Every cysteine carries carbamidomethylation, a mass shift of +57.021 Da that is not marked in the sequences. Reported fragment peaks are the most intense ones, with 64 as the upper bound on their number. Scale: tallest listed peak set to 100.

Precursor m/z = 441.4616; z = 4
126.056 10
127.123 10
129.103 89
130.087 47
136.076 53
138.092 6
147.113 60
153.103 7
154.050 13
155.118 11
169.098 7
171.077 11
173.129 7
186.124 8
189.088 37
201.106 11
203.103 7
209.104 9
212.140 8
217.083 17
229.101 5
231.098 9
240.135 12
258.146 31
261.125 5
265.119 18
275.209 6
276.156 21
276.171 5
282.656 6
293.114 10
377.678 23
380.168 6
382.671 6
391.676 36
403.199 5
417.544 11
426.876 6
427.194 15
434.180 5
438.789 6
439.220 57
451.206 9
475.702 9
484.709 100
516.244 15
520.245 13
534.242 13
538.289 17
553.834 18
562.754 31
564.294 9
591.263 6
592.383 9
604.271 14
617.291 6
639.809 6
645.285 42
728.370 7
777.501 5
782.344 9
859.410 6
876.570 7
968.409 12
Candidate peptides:
  TREEEHADVGTVYEK, 0.99
Theoretical neutral mass: 1761.8170 Da | Mass error: +0.2 ppm | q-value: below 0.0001 | From protein: Drebrin (dbn1, A0A8P4KQN4) | Position in protein: 154-168 | Organism: Dicentrarchus labrax | Residues the ladder does not order: T1-E4
Assignments: 147.113 (y1 +K), 276.156 (y2 +E), 439.220 (y3 +Y), 538.289 (y4 +V), 516.244 (b4), 645.285 (b5 +E), 782.344 (b6 +H), 391.676 (b6 2+), 427.194 (b7 2+ +A), 968.409 (b8 +D), 484.709 (b8 2+), 534.242 (b9 2+ +V), 562.754 (b10 2+ +G), 129.103 (y1-H2O), 130.087 (y1-NH3), 258.146 (y2-H2O), 382.671 (b6-H2O 2+), 475.702 (b8-H2O 2+), 604.271 (b11-H2O 2+), 617.291 (a5), 209.104 (int(HA)), 265.119 (int(YE-CO)), 293.114 (int(YE)), 136.076 (Imm-Y)

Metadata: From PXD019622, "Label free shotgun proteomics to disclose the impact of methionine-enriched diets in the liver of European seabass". The specimen is from Dicentrarchus labrax. Conditions of this sample: material: liver; time: 85 days of feeding. Digest: trypsin. Measured on Q Exactive.